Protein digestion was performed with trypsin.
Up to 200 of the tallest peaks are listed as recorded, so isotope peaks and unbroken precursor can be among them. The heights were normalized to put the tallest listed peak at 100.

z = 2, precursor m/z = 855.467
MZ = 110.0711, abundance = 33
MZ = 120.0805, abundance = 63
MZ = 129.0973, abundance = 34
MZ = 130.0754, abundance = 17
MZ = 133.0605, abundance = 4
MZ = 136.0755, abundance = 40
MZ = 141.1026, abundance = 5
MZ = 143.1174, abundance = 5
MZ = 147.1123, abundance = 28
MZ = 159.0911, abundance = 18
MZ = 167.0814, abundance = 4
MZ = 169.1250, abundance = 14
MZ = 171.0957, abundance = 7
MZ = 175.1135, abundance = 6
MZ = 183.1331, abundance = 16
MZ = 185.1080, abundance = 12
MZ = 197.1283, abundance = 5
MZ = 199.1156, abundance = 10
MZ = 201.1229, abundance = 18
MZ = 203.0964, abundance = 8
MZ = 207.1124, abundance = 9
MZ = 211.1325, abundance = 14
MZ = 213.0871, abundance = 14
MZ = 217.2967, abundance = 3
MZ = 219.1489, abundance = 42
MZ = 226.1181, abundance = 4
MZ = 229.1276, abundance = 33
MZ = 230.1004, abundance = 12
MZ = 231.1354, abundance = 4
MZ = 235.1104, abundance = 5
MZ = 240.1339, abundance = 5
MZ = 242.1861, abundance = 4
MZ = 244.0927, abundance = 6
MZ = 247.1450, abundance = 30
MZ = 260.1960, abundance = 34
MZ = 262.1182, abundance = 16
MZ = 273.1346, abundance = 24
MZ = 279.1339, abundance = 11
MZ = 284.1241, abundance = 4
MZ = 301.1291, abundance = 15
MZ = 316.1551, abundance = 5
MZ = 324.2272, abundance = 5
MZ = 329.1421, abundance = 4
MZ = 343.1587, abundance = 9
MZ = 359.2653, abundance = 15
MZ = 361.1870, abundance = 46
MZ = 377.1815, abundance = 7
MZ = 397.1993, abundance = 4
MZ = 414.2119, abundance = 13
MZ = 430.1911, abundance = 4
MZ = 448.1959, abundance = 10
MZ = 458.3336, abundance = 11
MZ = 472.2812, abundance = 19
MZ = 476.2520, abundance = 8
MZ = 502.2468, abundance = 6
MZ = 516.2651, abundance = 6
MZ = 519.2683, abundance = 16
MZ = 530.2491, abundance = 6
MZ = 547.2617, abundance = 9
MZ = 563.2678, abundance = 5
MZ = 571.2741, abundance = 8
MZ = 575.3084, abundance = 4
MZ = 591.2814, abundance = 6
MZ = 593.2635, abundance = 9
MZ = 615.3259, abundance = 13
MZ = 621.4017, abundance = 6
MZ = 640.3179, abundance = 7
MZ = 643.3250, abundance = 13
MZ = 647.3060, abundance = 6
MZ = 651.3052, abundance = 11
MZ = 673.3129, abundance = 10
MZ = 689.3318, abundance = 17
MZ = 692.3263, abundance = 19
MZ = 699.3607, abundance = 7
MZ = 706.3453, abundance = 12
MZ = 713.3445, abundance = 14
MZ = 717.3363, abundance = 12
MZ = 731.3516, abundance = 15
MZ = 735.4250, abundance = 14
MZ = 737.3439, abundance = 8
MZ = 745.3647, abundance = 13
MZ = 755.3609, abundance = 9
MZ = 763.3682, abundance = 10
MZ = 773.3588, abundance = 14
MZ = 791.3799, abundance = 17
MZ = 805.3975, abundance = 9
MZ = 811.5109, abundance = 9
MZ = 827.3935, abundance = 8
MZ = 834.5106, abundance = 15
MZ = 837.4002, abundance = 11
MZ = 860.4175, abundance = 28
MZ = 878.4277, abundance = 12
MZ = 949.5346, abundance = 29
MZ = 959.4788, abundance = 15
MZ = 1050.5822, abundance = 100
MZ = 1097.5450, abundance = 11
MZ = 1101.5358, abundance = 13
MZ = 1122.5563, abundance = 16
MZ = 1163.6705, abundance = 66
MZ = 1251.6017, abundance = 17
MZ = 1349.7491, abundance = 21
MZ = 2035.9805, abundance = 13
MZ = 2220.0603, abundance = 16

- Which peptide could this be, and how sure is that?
  VFNWLTDVNYVVLK, near certain, 99%

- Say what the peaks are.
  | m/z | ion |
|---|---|
| 120.0805 | F immonium |
| 136.0755 | Y immonium |
| 147.1123 | y_1 |
| 159.0911 | W immonium |
| 219.1489 | a_2 |
| 242.1861 | y_2-H2O |
| 247.1450 | b_2 |
| 260.1960 | y_2 |
| 359.2653 | y_3 |
| 361.1870 | b_3 |
| 377.1815 | internal-VNY |
| 414.2119 | internal-NWL |
| 430.1911 | internal-TDVN |
| 448.1959 | internal-FNW |
| 458.3336 | y_4 |
| 476.2520 | internal-VNYV |
| 519.2683 | a_4 |
| 530.2491 | b_4-NH3 |
| 547.2617 | b_4 |
| 621.4017 | y_5 |
| 643.3250 | b_5-NH3 |
| 834.5106 | y_7 |
| 949.5346 | y_8 |
| 1050.5822 | y_9 |
| 1163.6705 | y_10 |
| 1349.7491 | y_11 |

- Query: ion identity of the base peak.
  The ion observed at m/z 1050.5822 is y_9. It represents the last 9 residues (TDVNYVVLK), charge 1+.